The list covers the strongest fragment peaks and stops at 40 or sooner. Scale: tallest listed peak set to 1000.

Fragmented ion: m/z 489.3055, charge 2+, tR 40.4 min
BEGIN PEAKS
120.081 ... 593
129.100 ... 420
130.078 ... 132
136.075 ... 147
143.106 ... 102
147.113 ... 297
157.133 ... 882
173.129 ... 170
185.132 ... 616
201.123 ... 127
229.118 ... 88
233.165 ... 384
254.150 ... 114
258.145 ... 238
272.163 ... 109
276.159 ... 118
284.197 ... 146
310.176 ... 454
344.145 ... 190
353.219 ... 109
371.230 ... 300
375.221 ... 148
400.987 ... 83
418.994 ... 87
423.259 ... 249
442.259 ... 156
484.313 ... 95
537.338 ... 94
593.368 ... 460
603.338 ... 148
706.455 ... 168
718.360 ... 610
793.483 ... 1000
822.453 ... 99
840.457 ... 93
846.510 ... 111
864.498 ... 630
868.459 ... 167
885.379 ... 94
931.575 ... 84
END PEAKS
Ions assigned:
y1: 147.11
y2: 310.18
y3: 423.26
y5: 593.37
y6: 706.46
y7: 793.48
b2: 185.13
b3: 272.16
b5: 442.26
y8-H2O: 846.51
b3-H2O: 254.15
b6-H2O: 537.34
a2: 157.13
internal-SL-CO: 173.13
internal-SL: 201.12
internal-SLG: 258.15
internal-LGL: 284.20
internal-SLGL: 371.23
Imm-Y: 136.08
Call: LASLGLIYK
Est. probability: 0.99
Lower-ranked matches: n/a
Modifications: none
Formula: C47H80N10O12
Mass error: +0.7 ppm
Bonds covered: 7 of 8
Neutral mass: 976.596 Da
Order not shown by the fragments: L1-A2

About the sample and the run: The proteins had been digested by trypsin.